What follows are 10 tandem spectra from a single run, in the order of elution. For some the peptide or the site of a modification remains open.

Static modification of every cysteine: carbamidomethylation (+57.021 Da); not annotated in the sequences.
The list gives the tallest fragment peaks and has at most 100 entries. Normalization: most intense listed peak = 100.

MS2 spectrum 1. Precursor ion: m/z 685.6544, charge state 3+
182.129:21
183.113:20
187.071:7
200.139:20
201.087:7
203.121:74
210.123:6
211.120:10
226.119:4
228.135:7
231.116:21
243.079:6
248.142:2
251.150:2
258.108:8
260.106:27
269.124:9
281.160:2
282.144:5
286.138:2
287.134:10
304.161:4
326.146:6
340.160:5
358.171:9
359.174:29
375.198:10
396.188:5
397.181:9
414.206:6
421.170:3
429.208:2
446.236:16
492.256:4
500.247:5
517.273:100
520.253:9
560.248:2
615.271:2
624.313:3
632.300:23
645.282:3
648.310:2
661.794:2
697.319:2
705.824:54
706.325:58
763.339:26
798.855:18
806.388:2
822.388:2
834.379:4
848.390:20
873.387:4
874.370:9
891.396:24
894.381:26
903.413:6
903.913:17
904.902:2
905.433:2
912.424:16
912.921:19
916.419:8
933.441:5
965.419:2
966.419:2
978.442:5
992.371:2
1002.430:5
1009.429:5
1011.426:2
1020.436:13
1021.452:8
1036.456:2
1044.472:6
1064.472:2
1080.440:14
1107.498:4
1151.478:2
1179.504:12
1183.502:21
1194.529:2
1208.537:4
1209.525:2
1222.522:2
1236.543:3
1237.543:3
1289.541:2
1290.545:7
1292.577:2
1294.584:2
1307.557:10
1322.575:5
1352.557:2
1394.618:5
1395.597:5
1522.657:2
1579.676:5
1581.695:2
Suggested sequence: VMQVADARYEQMDAAAER selected as M+1, high, 99%
Elemental formula: C84H136N26O30S2
Explained peaks: 517.273 = y5+, 203.121 = a2+, 706.325 = y12++ iso1, 705.824 = y12++, 359.174 = b3+, 260.106 = internal MQ, 763.339 = y7+, 891.396 = y8+, 632.300 = y6+, 1183.502 = y10+, 231.116 = b2+, 848.390 = y15++, 200.139 = internal QV-CO, 912.921 = y16++ iso1, 798.855 = y14++, 903.913 = y16-NH3++, 446.236 = y4+, 912.424 = y16++, 1020.436 = y9+, 375.198 = y3+, 287.134 = y2-NH3+, 520.253 = internal ARYE, 358.171 = y3-NH3+, 874.370 = y8-NH3+, 258.108 = internal EQ, 187.071 = internal AD, 201.087 = internal AE, 228.135 = internal QV, 414.206 = internal ADAR, 903.413 = y16-H2O++, 1002.430 = y9-H2O+, 1322.575 = y11-NH3+, 500.247 = y5-NH3+, 1579.676 = y14-NH3+, 873.387 = y8-H2O+, 304.161 = y2+, 421.170 = internal YEQ, 429.208 = y4-NH3+, 286.138 = internal VAD, 615.271 = y6-NH3+, 661.794 = y11-NH3++

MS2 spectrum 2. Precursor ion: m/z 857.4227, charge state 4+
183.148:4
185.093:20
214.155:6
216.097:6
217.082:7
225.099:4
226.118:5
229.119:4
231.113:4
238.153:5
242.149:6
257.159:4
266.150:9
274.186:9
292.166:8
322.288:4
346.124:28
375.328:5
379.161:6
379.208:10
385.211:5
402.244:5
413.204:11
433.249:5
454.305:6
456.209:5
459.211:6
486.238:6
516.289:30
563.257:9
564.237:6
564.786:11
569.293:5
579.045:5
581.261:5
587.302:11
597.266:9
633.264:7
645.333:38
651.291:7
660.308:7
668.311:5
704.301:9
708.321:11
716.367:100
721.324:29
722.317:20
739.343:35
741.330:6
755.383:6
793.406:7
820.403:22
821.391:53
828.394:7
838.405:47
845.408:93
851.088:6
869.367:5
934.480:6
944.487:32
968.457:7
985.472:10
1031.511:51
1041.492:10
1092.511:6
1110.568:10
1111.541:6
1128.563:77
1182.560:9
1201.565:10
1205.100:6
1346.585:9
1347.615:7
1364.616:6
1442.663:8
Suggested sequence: QIHSDSAVFTNYIAYKSEELPSVEAENQVR selected as M+2, fairly high, 90%; QIHSDSAVFTN[Deamidated]YIAYKSEELPSVEAENQVR selected as M+1, very low, 10%
Elemental formula: C150H230N40O52
Explained peaks (best match): 716.367 = y6+, 845.408 = y7+, 1128.563 = y10+, 1031.511 = y9+, 838.405 = b8+, 645.333 = y5+, 739.343 = b7+, 944.487 = y8+, 516.289 = y4+, 721.324 = b7-H2O+, 346.124 = internal SEE, 820.403 = b8-H2O+, 722.317 = b7-NH3+, 185.093 = internal PS, 564.786 = y10++, 413.204 = internal PSVE, 379.208 = b3+, 985.472 = b9+, 1110.568 = y10-H2O+, 563.257 = b5-H2O+, 274.186 = y2+, 1182.560 = b11-H2O+, 1346.585 = b12-NH3+, 292.166 = internal YK, 217.082 = internal SE, 968.457 = b9-NH3+, 828.394 = y7-NH3+, 216.097 = internal TN, 242.149 = b2+, 459.211 = internal SEEL, 1111.541 = y10-NH3+, 1092.511 = b19++, 564.237 = b5-NH3+, 379.161 = internal TNY, 214.155 = a2+, 402.244 = y3+, 581.261 = b5+, 257.159 = y2-NH3+, 225.099 = internal HS, 229.119 = internal VE

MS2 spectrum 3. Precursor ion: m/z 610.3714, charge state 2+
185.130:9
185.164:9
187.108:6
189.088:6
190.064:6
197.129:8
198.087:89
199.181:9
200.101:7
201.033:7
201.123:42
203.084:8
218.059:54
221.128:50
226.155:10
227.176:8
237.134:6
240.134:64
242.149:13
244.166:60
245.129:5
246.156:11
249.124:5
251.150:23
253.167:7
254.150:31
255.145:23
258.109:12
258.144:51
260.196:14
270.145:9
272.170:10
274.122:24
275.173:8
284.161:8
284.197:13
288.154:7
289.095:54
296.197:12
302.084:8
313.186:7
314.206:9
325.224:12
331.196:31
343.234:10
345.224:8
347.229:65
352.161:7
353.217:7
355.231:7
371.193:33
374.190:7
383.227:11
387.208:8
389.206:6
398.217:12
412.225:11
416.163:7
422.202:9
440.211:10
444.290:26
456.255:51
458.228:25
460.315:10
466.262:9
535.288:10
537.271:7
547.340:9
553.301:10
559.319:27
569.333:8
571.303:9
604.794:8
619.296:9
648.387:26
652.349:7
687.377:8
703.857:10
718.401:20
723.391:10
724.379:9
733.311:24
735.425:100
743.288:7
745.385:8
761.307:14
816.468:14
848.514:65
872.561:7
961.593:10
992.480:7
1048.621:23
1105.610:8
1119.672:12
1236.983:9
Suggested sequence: VASLLSTSISLK selected as M+1, high, 99%
Elemental formula: C54H99N13O18
Explained peaks: 735.425 = y7+, 347.229 = y3+, 848.514 = y8+, 240.134 = b3-H2O+, 258.144 = b3+, 648.387 = y6+, 1048.621 = y10+, 718.401 = y7-NH3+, 260.196 = y2+, 1119.672 = y11+, 296.197 = internal SLL-H2O, 460.315 = y4+, 961.593 = y9+, 314.206 = internal SLL, 270.145 = internal SIS-H2O, 547.340 = y5+, 353.217 = b4-H2O+, 288.154 = internal SIS, 389.206 = internal LSTS

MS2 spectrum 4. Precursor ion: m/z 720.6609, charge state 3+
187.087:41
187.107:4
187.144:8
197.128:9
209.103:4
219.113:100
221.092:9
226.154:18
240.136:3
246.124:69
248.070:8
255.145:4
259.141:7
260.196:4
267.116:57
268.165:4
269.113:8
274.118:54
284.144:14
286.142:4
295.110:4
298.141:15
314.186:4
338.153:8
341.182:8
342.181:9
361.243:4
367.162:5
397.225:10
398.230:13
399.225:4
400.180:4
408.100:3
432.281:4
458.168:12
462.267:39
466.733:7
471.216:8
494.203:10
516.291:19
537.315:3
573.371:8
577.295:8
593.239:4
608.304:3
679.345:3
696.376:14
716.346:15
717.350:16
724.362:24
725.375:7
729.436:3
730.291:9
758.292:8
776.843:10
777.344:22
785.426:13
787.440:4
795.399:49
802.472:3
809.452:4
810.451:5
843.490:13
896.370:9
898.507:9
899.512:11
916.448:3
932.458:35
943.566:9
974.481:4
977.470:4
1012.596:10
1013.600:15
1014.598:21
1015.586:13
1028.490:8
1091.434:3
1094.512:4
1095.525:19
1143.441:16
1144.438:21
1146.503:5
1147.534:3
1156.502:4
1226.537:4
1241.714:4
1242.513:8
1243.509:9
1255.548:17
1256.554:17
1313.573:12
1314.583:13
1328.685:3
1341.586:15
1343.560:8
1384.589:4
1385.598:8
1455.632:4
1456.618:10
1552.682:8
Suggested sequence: SWYGLPAECYHAFDSVTR selected as M+1, high, 99%
Elemental formula: C98H135N25O29S
Explained peaks: 246.124 = a2+, 274.118 = b2+, 795.399 = y7+, 462.267 = y4+, 932.458 = y8+, 724.362 = y6+, 777.344 = y13++ iso1, 1095.525 = y9+, 1256.554 = y10+ iso1, 1255.548 = y10+, 298.141 = internal PAE, 458.168 = internal PAEC, 776.843 = y13++, 494.203 = b4+, 1385.598 = y11+ iso1, 577.295 = y5+, 758.292 = internal PAECYH, 1552.682 = y13+, 466.733 = y8++, 259.141 = y2-NH3+, 1455.632 = y12+, 1384.589 = y11+, 268.165 = internal GLP

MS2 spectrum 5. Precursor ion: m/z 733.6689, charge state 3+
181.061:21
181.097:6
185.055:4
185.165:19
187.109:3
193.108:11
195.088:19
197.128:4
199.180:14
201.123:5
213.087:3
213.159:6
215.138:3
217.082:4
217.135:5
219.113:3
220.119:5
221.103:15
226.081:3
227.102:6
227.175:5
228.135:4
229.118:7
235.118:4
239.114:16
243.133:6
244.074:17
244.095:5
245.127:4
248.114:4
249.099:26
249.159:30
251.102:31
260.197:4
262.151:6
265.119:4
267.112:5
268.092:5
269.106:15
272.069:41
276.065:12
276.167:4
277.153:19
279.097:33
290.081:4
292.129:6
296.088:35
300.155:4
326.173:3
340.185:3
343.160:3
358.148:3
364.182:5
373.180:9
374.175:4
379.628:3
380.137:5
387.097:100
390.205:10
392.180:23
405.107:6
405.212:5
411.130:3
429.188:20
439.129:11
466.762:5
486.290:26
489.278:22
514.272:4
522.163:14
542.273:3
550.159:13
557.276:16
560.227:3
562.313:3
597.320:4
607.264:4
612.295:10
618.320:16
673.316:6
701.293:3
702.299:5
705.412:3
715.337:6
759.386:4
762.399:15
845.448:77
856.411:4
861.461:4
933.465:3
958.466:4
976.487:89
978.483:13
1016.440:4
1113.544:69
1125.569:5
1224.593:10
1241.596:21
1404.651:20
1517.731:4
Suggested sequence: ECDYLLYQHMLNEVQSR selected as M+1, high, 99%
Elemental formula: C94H144N26O31S2
Explained peaks: 387.097 = b3-H2O+, 976.487 = y8+, 845.448 = y7+, 1113.544 = y9+, 272.069 = b2-H2O+, 279.097 = internal DY, 251.102 = internal DY-CO, 249.159 = internal YL-CO, 392.180 = internal DYL, 489.278 = y4+, 1241.596 = y10+, 429.188 = internal YQH, 277.153 = internal YL, 557.276 = y9++, 618.320 = y5+, 269.106 = internal HM, 199.180 = internal LL-CO, 550.159 = b4-H2O+, 276.065 = internal CD, 439.129 = internal CDY, 390.205 = y3+, 612.295 = y10-H2O++, 373.180 = y3-NH3+, 229.118 = internal EV, 292.129 = internal YQ, 262.151 = y2+, 715.337 = y6-NH3+, 405.107 = b3+, 201.123 = internal EV-CO, 227.175 = internal LL, 405.212 = internal LYQ, 290.081 = b2+, 759.386 = y12++, 228.135 = internal LN, 245.127 = y2-NH3+, 542.273 = internal LYQH, 560.227 = internal YQHM, 343.160 = internal NEV

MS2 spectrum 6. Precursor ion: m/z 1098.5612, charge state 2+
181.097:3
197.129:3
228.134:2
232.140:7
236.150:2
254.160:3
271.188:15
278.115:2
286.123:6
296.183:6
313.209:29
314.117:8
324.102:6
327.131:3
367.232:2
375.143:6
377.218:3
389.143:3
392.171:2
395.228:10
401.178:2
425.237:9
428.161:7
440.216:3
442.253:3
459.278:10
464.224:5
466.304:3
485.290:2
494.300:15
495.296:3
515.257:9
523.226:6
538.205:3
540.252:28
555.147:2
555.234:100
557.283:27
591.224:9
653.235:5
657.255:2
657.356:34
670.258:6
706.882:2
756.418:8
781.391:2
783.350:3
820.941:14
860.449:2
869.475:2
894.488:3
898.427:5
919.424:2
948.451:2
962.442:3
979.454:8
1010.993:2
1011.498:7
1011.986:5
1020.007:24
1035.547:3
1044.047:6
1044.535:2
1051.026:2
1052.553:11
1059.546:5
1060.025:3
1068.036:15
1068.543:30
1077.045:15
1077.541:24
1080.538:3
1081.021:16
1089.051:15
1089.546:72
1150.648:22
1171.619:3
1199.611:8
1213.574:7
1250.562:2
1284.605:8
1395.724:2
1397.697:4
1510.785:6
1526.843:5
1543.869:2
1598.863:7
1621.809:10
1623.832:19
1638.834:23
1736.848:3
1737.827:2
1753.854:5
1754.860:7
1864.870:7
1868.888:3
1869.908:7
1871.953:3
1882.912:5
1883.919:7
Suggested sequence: RREDQLLASFPVLDYCGR selected as M+1, high, 99%
Elemental formula: C95H151N29O29S
Explained peaks: 555.234 = y4+, 1089.546 = prec-NH3++, 657.356 = b11++, 313.209 = b2+, 540.252 = b4-NH3+, 557.283 = b4+, 1020.007 = y17++, 1638.834 = y14+, 1623.832 = b14-NH3+, 1089.051 = prec-H2O++, 820.941 = b14++, 1052.553 = b9-NH3+, 1621.809 = y14-NH3+, 425.237 = internal PVLD, 1284.605 = y11+, 979.454 = y8+, 1199.611 = b10-NH3+, 1883.919 = y16+ iso1, 1011.498 = y17-NH3++, 1754.860 = y15+ iso1, 1864.870 = y16-H2O+, 1213.574 = y10+, 232.140 = y2+, 324.102 = internal YC, 1510.785 = y13+, 670.258 = y5+, 296.183 = b2-NH3+, 375.143 = y3-NH3+, 1882.912 = y16+, 653.235 = y5-NH3+, 1753.854 = y15+, 1397.697 = y12+, 442.253 = b3+, 197.129 = internal PV, 962.442 = y8-NH3+, 538.205 = y4-NH3+, 894.488 = b7-NH3+, 1736.848 = y15-NH3+, 783.350 = y6+, 392.171 = y3+, 1395.724 = b12-NH3+, 401.178 = internal RED, 706.882 = b12++, 1010.993 = b17++, 781.391 = b6-NH3+

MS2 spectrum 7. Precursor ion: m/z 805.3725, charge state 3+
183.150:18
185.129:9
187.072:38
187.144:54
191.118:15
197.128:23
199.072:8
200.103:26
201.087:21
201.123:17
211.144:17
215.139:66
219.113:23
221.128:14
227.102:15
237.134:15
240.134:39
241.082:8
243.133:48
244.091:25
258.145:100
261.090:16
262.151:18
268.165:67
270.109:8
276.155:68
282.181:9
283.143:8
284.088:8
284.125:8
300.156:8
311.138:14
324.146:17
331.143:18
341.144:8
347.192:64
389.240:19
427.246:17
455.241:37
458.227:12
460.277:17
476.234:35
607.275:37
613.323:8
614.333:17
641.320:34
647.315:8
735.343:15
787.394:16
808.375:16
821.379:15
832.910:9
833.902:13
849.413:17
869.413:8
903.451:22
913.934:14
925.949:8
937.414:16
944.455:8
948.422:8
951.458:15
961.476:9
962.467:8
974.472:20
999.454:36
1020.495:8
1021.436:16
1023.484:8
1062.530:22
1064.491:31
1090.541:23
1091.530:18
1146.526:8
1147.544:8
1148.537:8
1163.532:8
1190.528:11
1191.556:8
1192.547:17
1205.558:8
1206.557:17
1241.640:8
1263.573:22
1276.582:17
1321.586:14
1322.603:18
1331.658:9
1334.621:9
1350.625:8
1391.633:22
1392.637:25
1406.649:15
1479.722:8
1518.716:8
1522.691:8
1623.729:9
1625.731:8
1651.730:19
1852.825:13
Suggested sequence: ATLEGDESGAFRQ[Deamidated]LMAQMEAEK selected as M+1, medium, 70%; ATLEGDESGAFRQLMAQMEAEK selected as M+2, very low, 20%
Explained peaks (best match): 258.145 = y2-H2O+, 276.155 = y2+, 268.165 = b3-H2O+, 347.192 = y3+, 607.275 = y5+, 476.234 = y4+, 1064.491 = y19++, 331.143 = internal MAQ, 849.413 = y15++, 937.414 = y8+, 735.343 = y6+, 913.934 = y16++, 458.227 = y4-H2O+, 300.156 = internal LEG

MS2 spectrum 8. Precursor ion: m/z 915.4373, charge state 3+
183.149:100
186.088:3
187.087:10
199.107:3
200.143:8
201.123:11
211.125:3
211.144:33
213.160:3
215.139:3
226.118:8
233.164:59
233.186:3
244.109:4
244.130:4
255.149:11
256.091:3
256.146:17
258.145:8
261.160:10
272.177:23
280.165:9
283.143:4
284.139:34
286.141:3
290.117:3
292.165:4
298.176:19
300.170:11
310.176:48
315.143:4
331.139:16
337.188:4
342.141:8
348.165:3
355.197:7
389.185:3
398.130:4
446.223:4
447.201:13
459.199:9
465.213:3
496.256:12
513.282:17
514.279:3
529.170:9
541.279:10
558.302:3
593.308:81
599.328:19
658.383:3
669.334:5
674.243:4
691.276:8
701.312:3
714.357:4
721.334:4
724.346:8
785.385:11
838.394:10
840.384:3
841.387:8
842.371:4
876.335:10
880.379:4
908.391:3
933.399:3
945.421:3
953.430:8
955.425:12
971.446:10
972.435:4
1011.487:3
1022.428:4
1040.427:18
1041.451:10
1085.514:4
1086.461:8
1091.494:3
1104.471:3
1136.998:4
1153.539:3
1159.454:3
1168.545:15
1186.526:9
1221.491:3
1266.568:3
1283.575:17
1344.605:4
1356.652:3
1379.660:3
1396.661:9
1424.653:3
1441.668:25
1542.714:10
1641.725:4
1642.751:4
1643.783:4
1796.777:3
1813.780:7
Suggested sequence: WLVDDAISAMVTPSATNGEADSHTVR selected as M+1, fairly high, 90%
Elemental formula: C116H183N33O42S
Explained peaks: 1441.668 = y14+, 272.177 = a2+, 599.328 = y5+, 1168.545 = y11-H2O+, 496.256 = b4-H2O+, 785.385 = y7+, 300.170 = b2+, 971.446 = y9+, 1542.714 = y15+, 1186.526 = y11+, 953.430 = y9-H2O+, 721.334 = y14++, 1085.514 = y10+, 1344.605 = y13+, 714.357 = y6+, 1424.653 = y14-NH3+

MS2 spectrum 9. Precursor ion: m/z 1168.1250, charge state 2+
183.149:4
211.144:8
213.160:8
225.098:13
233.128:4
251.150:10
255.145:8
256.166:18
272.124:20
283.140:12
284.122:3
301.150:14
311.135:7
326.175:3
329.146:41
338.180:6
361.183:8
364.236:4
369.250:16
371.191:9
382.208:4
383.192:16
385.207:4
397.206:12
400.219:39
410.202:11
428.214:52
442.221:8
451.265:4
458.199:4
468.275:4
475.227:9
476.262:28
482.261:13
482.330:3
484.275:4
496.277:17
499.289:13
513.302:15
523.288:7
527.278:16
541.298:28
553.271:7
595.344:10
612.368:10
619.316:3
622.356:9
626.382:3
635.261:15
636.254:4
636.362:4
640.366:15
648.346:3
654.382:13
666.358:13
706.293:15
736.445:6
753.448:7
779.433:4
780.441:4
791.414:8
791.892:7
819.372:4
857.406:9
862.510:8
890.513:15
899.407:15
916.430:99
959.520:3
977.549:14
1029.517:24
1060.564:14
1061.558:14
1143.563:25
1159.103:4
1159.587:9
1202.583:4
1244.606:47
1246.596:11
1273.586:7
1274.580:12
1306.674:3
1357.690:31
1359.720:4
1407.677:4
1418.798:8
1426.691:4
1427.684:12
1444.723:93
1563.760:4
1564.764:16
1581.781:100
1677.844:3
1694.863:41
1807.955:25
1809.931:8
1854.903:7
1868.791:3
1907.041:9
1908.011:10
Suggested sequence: VGDGVVLLHSLTNLPLACNGER selected as M+1, high, 99%
Elemental formula: C100H168N30O32S
Explained peaks: 1581.781 = y14+, 916.430 = y8+, 1444.723 = y13+, 428.214 = b5+, 1244.606 = y11+, 1694.863 = y15+, 329.146 = b4+, 400.219 = a5+, 1357.690 = y12+, 1807.955 = y16+, 1143.563 = y10+, 1029.517 = y9+, 272.124 = b3+, 256.166 = internal GVV, 369.250 = internal GVVL, 527.278 = b6+, 1564.764 = y14-NH3+, 890.513 = b9+, 640.366 = b7+, 635.261 = y5+, 899.407 = y8-NH3+, 706.293 = y6+, 301.150 = a4+, 977.549 = b10+, 225.098 = internal HS, 499.289 = a6+, 1427.684 = y13-NH3+, 410.202 = b5-H2O+, 251.150 = internal LH, 612.368 = a7+, 622.356 = b7-H2O+, 371.191 = internal DGVV, 475.227 = y4+, 361.183 = y3+, 211.144 = internal LP, 213.160 = internal VL, 862.510 = a9+, 1418.798 = b14+, 311.135 = b4-H2O+, 753.448 = b8+, 338.180 = internal LHS, 458.199 = y4-NH3+, 1563.760 = y14-H2O+, 451.265 = internal LLHS, 819.372 = y7+, 1159.103 = prec-NH3++, 183.149 = internal LP-CO, 364.236 = internal LLH, 1677.844 = y15-NH3+

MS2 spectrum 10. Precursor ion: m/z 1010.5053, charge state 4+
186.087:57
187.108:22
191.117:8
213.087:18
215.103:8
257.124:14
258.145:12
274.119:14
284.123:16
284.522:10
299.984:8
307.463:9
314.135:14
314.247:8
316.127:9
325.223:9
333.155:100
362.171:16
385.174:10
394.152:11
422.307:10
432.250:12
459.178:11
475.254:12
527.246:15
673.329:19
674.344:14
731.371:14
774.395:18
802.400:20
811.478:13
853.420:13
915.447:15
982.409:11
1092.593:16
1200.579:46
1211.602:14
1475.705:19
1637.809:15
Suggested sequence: NAFVDVSAPDTAAAVSALREHIDVITSSPTAEAGAQAQEK selected as M+1, low, 60%; another sequence or form, low, 40%
Explained peaks: 333.155 = b3+, 186.087 = b2+, 1200.579 = y12+, 187.108 = internal VS, 802.400 = y8+, 1475.705 = y15+, 213.087 = internal PD, 284.123 = internal APD, 362.171 = internal FVD, 527.246 = internal PDTAAA, 674.344 = y6+, 257.124 = internal GAQ, 314.135 = internal PDT, 731.371 = y7+, 258.145 = y2-H2O+, 475.254 = y4+, 385.174 = internal APDT, 316.127 = b3-NH3+, 215.103 = internal VD

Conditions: Source organism: Leishmania mexicana MHOM/GT/2001/U1103. Cleavage enzyme: trypsin. The instrument in this experiment was Q Exactive; ions were fragmented by HCD.